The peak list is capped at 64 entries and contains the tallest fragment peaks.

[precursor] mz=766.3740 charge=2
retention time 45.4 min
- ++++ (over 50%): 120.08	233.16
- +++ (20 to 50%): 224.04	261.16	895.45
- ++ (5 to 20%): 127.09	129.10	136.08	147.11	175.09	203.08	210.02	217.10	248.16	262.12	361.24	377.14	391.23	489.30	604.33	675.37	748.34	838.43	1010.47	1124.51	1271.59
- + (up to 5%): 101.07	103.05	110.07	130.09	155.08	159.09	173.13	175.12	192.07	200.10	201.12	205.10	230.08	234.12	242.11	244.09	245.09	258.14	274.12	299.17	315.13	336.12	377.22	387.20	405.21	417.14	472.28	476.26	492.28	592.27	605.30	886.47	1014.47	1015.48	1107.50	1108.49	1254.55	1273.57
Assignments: y1 = 147.11, y2 = 248.16, y3 = 361.24, y4 = 489.30, y5 = 604.33, y6 = 675.37, y7 = 838.43, y8 = 895.45, y9 = 1010.47, y10 = 1124.51, y11 = 1271.59, b2 = 261.16, y1-H2O = 129.10, y1-NH3 = 130.09, y4-NH3 = 472.28, y10-NH3 = 1107.50, y11-NH3 = 1254.55, a2 = 233.16, internal NN(+0.98) = 230.08, internal FN-CO = 234.12, internal DQ = 244.09, internal FN = 262.12, internal ADQ = 315.13, internal N(+0.98)GY = 336.12, internal FNN(+0.98) = 377.14, Q immonium = 101.07, F immonium = 120.08, Y immonium = 136.08
ID: FLFNN(+0.98)GYADQITK (prob. 99%)
Elemental formula: C71H102N16O22; Error: -1.3 ppm; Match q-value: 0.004; Residues whose order the peaks leave open: F1-L2

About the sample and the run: Enzymatic digestion was performed using trypsin. Acquired on Q Exactive HF.